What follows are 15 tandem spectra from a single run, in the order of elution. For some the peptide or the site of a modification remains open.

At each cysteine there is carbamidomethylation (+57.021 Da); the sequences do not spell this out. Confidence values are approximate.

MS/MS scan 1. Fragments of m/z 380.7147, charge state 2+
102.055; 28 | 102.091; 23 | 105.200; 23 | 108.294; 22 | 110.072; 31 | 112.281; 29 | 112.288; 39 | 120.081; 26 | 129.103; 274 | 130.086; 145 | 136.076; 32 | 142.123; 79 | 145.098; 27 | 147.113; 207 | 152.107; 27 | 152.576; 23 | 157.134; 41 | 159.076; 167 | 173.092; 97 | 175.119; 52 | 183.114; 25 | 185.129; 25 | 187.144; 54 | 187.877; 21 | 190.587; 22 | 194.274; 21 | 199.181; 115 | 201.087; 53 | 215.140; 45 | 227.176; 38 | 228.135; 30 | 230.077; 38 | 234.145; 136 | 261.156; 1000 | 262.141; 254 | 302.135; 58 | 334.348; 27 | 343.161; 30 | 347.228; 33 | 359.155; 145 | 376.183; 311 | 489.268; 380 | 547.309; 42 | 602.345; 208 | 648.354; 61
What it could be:
1) SALLNDK (strong)
Formula: C32H57N9O12
Share of listed intensity explained: 47%
Bonds covered: 5 of 6
Residues the ladder does not order: S1-A2
Fragment annotation: 489.268 y(4), 376.183 y(3), 129.103 y(1)-H2O, 262.141 y(2), 602.345 y(5), 147.113 y(1), 159.076 b(2), 359.155 y(3)-NH3, 130.086 y(1)-NH3, 343.161 int LND

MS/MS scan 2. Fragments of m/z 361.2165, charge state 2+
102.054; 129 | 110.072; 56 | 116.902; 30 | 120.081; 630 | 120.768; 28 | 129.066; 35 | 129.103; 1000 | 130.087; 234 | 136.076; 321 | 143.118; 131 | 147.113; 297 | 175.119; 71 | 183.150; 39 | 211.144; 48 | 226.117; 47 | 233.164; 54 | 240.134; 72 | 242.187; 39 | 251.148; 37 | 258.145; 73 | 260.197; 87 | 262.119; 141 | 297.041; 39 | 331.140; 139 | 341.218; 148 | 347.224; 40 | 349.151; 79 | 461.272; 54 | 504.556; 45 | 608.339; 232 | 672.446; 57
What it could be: no peptide assigned

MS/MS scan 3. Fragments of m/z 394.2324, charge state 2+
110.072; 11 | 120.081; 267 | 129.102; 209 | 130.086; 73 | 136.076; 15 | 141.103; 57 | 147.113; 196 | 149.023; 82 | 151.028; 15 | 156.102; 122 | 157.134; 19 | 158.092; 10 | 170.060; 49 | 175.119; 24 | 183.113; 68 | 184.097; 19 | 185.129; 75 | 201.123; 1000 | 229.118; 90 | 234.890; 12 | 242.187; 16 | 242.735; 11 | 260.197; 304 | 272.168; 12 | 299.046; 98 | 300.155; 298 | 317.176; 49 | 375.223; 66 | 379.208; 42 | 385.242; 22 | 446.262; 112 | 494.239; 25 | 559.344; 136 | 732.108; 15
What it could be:
1) DIIADLK (strong)
Formula: C35H62N8O12
Share of listed intensity explained: 72%
Bonds covered: 5 of 6
Residues the ladder does not order: D1-I2
Fragment annotation: 201.123 a(2), 260.197 y(2), 300.155 int IAD, 129.102 y(1)-H2O, 147.113 y(1), 559.344 y(5), 446.262 y(4), 229.118 b(2), 185.129 int IA, 130.086 y(1)-NH3, 375.223 y(3), 157.134 int IA-CO, 242.187 y(2)-H2O

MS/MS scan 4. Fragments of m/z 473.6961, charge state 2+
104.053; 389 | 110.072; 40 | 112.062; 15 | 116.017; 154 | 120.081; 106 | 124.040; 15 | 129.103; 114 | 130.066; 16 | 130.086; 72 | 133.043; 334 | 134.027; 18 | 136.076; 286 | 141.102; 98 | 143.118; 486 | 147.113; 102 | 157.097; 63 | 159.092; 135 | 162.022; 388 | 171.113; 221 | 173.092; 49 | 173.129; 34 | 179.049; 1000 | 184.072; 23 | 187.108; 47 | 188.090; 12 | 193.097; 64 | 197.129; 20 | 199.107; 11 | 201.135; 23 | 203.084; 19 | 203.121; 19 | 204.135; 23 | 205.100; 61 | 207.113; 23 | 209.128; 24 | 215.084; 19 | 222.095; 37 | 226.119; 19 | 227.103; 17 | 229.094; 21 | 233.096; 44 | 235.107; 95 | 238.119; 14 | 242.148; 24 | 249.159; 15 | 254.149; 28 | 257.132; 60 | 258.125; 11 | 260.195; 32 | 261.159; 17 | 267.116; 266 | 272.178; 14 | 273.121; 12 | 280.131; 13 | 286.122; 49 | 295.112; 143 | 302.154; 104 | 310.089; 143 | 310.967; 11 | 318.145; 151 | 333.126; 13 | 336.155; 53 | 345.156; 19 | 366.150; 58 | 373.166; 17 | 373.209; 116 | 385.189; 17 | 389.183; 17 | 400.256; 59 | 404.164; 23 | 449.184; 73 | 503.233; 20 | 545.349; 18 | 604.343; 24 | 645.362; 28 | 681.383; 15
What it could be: unknown

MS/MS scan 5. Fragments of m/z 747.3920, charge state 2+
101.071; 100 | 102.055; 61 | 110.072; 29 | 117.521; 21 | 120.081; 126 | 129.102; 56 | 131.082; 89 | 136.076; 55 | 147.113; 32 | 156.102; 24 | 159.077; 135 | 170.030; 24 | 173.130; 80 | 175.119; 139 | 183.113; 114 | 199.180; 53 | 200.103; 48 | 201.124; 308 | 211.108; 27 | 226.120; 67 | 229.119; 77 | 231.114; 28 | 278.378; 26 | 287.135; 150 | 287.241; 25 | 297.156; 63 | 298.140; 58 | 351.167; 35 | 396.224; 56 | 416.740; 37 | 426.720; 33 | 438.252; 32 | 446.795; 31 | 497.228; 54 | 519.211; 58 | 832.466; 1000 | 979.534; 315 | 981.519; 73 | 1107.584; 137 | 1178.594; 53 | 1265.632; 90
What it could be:
1) EVSAQFPQAVVYR (strong)
Formula: C68H104N18O20
Share of listed intensity explained: 76%
Bonds covered: 5 of 12
Residues the ladder does not order: E1-V2, S3-A4, P7-Y12
Fragment annotation: 832.466 y(7), 979.534 y(8), 201.124 a(2), 287.135 int SAQ, 175.119 y(1), 1107.584 y(9), 159.077 int SA, 120.081 immonium F, 101.071 immonium Q, 131.082 int SA-CO, 229.119 b(2), 226.120 int PQ, 297.156 int PQA, 102.055 a(1), 298.140 b(3)-H2O, 396.224 int PQAV, 136.076 immonium Y, 200.103 int AQ, 416.740 y(7) 2+, 211.108 b(2)-H2O

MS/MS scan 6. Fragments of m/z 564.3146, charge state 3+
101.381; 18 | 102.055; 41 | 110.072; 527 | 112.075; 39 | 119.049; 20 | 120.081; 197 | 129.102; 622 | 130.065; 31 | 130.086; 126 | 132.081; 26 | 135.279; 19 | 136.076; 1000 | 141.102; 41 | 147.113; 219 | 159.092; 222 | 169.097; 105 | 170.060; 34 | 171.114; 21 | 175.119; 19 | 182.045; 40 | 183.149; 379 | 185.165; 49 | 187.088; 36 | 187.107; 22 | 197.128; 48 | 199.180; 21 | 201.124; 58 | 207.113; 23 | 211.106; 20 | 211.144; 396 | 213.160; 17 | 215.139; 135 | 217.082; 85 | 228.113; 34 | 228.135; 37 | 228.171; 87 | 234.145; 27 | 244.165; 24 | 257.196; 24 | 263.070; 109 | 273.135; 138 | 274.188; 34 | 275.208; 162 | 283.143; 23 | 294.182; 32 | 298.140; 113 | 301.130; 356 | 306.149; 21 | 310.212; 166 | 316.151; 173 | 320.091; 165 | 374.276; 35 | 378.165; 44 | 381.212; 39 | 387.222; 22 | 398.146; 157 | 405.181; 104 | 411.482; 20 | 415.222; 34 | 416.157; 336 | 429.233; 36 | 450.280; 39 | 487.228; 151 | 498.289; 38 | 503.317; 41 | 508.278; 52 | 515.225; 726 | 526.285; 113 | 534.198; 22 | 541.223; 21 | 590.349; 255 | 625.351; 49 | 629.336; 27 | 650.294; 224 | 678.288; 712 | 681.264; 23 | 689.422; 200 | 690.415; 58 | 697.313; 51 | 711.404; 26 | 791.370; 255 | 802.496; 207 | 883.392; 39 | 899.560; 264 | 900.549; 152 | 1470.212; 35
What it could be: no reliable match

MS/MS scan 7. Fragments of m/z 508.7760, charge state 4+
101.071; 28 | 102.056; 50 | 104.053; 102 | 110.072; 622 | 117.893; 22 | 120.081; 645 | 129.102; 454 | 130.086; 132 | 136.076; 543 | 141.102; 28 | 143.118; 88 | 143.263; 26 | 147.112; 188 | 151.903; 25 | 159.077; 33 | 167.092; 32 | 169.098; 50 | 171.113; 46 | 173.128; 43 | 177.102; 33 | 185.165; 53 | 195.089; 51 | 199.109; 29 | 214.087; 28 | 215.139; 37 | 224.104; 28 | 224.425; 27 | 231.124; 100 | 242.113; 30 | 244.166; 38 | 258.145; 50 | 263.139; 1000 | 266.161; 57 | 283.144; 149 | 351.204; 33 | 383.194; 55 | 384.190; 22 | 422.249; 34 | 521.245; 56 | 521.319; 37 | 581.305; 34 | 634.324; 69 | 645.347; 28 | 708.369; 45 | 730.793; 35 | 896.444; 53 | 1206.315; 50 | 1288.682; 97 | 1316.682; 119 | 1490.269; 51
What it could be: no confident match

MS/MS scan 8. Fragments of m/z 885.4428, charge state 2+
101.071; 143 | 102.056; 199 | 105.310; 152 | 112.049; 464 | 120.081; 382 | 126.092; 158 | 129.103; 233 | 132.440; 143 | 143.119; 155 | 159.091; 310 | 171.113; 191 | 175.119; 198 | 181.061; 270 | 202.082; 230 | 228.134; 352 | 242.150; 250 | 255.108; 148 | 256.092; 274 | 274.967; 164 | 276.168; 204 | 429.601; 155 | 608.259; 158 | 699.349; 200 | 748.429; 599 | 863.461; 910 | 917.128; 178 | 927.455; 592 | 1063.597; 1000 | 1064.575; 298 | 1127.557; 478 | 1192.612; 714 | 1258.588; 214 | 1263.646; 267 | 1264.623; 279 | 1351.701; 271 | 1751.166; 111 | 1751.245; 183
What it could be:
1) AGLNSAESIDLYLM[+15.9949]TR (strong)
Formula: C75H124N20O27S
Share of listed intensity explained: 35%
Bonds covered: 6 of 15
Residues the ladder does not order: A1-L3, N4-E7, S8-I9, D10-L11, Y12-M14
Fragment annotation: 863.461 y(7)-CH4SO, 1192.612 y(10)-CH4SO, 927.455 y(7), 1127.557 y(9), 242.150 b(3), 276.168 y(2), 699.349 y(5), 102.056 immonium E, 175.119 y(1), 101.071 a(2)

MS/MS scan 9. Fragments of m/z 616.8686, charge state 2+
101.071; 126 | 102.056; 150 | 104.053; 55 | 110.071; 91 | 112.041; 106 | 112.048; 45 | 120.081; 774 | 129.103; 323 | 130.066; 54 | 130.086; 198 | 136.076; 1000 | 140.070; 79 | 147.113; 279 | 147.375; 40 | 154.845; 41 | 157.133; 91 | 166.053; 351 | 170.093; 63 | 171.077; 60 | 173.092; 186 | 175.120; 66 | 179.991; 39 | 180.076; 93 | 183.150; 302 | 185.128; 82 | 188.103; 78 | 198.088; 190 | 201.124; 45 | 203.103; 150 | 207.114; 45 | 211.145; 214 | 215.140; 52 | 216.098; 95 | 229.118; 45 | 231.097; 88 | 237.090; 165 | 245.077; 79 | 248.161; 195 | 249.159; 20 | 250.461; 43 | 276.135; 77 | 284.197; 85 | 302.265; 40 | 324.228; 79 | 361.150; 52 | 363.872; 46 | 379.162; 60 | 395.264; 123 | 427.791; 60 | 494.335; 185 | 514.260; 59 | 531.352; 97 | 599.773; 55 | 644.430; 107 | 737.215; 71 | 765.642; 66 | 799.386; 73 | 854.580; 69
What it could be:
1) QSYPIIAVLTK (strong)
Formula: C58H97N13O16
Share of listed intensity explained: 45%
Bonds covered: 6 of 10
Residues the ladder does not order: Q1-S2, P4-I5, A7-L9
Fragment annotation: 136.076 immonium Y, 129.103 y(1)-H2O, 147.113 y(1), 130.086 y(1)-NH3, 248.161 y(2), 198.088 b(2)-H2O, 494.335 int PIIAV, 101.071 a(1), 395.264 int PIIA, 644.430 y(6), 531.352 y(5), 216.098 b(2), 284.197 int IAV, 324.228 int PII, 188.103 a(2), 854.580 y(8), 427.791 y(8) 2+, 379.162 b(3), 361.150 b(3)-H2O

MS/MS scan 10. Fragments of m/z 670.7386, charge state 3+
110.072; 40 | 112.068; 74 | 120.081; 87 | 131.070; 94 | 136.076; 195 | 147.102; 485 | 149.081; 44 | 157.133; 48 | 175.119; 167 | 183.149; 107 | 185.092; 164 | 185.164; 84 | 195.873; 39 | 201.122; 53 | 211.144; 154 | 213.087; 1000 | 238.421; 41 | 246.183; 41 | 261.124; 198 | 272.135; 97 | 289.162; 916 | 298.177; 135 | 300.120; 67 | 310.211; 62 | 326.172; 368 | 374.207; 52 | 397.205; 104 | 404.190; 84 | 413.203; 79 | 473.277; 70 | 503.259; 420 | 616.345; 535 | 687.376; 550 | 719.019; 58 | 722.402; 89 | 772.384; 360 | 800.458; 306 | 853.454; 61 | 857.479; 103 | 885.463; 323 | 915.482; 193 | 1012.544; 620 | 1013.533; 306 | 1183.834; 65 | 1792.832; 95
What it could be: no reliable match

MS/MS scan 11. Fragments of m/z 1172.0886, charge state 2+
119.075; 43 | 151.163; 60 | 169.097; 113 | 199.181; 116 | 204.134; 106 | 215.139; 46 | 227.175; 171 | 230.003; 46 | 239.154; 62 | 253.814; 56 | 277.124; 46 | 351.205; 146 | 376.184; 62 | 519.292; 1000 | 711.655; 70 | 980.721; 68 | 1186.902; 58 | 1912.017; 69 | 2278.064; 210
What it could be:
1) ILFDMEQDGLLYTEGVPAFGK (weak)
Fragment annotation: 519.292 y(5), 227.175 b(2), 351.205 y(3), 199.181 a(2), 169.097 int PA, 204.134 y(2), 376.184 int LFD

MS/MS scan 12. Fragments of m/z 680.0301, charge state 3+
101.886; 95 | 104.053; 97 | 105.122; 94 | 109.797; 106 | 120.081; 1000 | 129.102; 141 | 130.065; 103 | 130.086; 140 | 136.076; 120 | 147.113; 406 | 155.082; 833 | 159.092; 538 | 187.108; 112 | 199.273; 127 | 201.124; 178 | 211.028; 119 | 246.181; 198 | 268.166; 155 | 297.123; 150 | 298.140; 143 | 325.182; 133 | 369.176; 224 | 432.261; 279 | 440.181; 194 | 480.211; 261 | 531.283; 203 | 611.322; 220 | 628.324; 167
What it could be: unassigned

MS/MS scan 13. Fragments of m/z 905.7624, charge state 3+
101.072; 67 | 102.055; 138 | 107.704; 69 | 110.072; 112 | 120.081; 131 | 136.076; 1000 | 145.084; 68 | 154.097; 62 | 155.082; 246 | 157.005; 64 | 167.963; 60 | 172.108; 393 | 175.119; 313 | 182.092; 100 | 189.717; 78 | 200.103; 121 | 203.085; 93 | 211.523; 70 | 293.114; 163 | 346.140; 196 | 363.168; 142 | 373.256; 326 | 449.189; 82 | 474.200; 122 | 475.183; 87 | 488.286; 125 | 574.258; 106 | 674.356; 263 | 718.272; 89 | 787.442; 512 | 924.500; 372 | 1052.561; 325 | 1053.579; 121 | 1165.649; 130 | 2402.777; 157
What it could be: no reliable match
Seems to contain ions of: QAYEVM[+15.9949]MSSFETEIQHLWDVVR/3 at m/z 905.43, with 175.119 y(1), 200.103 b(2), 363.168 b(3), 373.256 y(3), 488.286 y(4), 787.442 y(6), 924.500 y(7), 1052.561 y(8), 1165.649 y(9)

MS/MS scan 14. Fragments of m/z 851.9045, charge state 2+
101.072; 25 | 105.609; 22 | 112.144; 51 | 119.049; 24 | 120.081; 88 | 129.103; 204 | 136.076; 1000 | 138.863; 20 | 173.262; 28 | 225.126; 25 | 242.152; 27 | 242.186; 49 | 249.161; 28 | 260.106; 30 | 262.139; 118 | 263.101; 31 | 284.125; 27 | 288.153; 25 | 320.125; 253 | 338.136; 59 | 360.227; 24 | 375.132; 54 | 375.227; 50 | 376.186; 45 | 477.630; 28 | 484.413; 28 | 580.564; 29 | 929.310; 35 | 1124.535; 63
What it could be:
1) SSYLQDFLDCVLKD (moderate)
Fragment annotation: 136.076 immonium Y, 320.125 b(3)-H2O, 262.139 y(2), 120.081 immonium F, 1124.535 y(9), 338.136 b(3), 375.132 int DCV, 375.227 y(3), 242.186 int LK, 376.186 int DFL, 263.101 int DF, 260.106 int CV, 242.152 int LQ, 101.072 immonium Q

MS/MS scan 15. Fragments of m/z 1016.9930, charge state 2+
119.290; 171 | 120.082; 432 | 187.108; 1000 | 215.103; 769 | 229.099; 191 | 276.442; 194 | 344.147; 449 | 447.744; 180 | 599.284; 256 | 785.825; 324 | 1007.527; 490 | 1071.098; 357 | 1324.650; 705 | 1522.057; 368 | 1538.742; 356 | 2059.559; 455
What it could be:
1) DVEAFFGFNGNELLFSAR (very weak)
Fragment annotation: 187.108 a(2), 215.103 b(2), 1324.650 y(12), 344.147 b(3), 120.082 immonium F

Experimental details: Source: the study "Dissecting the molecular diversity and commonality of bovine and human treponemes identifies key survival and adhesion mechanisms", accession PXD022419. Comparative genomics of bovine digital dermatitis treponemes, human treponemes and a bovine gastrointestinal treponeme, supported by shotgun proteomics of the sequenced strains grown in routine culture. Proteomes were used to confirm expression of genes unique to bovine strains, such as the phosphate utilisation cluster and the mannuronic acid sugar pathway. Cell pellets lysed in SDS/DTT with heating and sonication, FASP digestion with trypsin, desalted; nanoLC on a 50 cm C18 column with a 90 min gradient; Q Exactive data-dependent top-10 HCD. The digestion used trypsin. The instrument in this experiment was Q Exactive.